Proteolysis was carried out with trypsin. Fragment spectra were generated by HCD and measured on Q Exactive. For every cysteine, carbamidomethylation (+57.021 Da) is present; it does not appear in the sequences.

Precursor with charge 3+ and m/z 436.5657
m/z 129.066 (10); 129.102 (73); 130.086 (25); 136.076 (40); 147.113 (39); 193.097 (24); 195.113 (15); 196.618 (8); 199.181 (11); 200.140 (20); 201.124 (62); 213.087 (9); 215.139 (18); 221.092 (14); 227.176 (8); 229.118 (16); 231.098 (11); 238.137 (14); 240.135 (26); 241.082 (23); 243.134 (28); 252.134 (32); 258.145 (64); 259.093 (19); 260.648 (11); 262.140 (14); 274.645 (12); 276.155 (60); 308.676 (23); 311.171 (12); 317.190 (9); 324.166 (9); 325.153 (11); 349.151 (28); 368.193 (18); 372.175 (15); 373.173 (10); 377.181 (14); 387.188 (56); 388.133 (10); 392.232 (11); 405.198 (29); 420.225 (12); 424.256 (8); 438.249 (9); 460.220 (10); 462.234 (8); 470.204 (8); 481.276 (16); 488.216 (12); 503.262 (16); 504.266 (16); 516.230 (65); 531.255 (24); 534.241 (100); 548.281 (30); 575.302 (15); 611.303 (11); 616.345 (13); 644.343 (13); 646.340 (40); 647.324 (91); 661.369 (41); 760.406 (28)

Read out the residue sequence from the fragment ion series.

The precursor's neutral mass is 1306.675 Da, given m/z 436.5657 and charge 3+.

Reading the y ions from the C-terminus, with water plus a proton (19.018) as the start:
y1 147.113: +128.095 = K
y2 276.155: +129.042 = E
y3 405.198: +129.043 = E
y4 534.241: +129.043 = E
y5 647.324: +113.083 = L/I
y6 760.406: +113.082 = L/I
Between the last y ion and the whole peptide (MH+): 547.28 = a gap, left open

b ions: N-terminus first, starting mass one proton (1.007):
b2 200.140: +199.133 = a gap that fits A + K (order open)
b4 420.225: +220.085 = a gap that fits G + Y (order open)
b5 548.281: +128.056 = Q
b6 661.369: +113.088 = L/I

These steps get as far as [gap 199.133][gap 220.085]QLLEEEK, leaving the gaps open. Leu and Ile weigh the same, so both are written L.

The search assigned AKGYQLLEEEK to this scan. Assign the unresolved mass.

Gap 199.133 -> AK (199.132)
Gap 220.085 -> GY (220.085)
Peptide mass: 1306.677 Da (calculated).

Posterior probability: 0.99
What each peak is:
129.10  y1-H2O
130.09  y1-NH3
136.08  imm(Y)
147.11  y1
193.10  internal GY-CO
199.18  internal LL-CO
200.14  b2
215.14  internal LE-CO
221.09  internal GY
227.18  internal LL
231.10  internal EE-CO
240.14  b3-NH3
241.08  internal EE-H2O
243.13  internal LE
258.15  y2-H2O
259.09  internal EE
274.65  b5^2
276.16  y2
324.17  y5^2
349.15  internal GYQ
372.18  internal LEE
387.19  y3-H2O
388.13  internal EEE
392.23  a4
405.20  y3
420.23  b4
462.23  internal GYQL
516.23  y4-H2O
531.26  b5-NH3
534.24  y4
548.28  b5
644.34  b6-NH3
647.32  y5
661.37  b6
760.41  y6